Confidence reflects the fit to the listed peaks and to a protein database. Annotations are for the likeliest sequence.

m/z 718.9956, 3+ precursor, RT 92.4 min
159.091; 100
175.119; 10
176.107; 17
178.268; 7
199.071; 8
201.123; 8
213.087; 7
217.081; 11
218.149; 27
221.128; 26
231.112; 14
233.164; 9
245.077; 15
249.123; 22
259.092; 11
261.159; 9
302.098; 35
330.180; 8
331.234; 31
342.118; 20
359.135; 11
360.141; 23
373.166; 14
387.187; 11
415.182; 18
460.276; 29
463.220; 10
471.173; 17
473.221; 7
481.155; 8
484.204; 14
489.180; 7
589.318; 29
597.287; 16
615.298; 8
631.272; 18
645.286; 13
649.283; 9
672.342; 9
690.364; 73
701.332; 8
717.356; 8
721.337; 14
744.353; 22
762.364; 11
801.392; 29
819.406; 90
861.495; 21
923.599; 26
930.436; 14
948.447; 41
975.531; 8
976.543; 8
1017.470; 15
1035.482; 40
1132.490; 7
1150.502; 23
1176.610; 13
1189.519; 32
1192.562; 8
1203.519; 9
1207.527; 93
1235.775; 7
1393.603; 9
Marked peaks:
| m/z | ion |
|---|---|
| 218.149 | y2 |
| 331.234 | y3 |
| 460.276 | y4 |
| 589.318 | y5 |
| 690.364 | y6 |
| 819.406 | y7 |
| 1035.482 | y9 |
| 1150.502 | y10 |
| 1393.603 | y12 |
| 249.123 | b2 |
| 463.220 | b4 |
| 649.283 | b6 |
| 762.364 | b7 |
| 948.447 | b8 |
| 1207.527 | b11 |
| 201.123 | y2-NH3 |
| 801.392 | y7-H2O |
| 1017.470 | y9-H2O |
| 1132.490 | y10-H2O |
| 231.112 | b2-H2O |
| 330.180 | b3-H2O |
| 631.272 | b6-H2O |
| 744.353 | b7-H2O |
| 930.436 | b8-H2O |
| 1189.519 | b11-H2O |
| 221.128 | a2 |
| 199.071 | int. SE-H2O |
| 217.081 | int. SE |
| 245.077 | int. DE |
| 259.092 | int. EE |
| 302.098 | int. DEG |
| 359.135 | int. WGD |
| 360.141 | int. EET |
| 415.182 | int. DEGL |
| 473.221 | int. TEEL |
| 489.180 | int. EETE |
| 159.091 | W immonium |
Top hit: FTVDEGLWGDSEETEELAK (0.99)
PTMs: none
Error: +0.4 ppm
Explained intensity: 75%
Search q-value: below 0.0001
Protein: MICOS complex subunit MIC13 (g.11060, A0A1B6GB62)
Position in protein: 113-131
Neutral mass: 2153.965 Da
Stretches of unproven order: F1-T2, V3-D4, E5-G6, A18-K19

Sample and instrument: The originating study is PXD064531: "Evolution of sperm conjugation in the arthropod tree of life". Conditions of this sample: organism: Cuerna striata; material: spermatostyles (pooled from several males); extract: SDS-PAGE gel slice, in-gel tryptic digest; fraction: gel slice 4. Enzyme used for proteolysis: trypsin. Acquisition instrument: Orbitrap Fusion Lumos.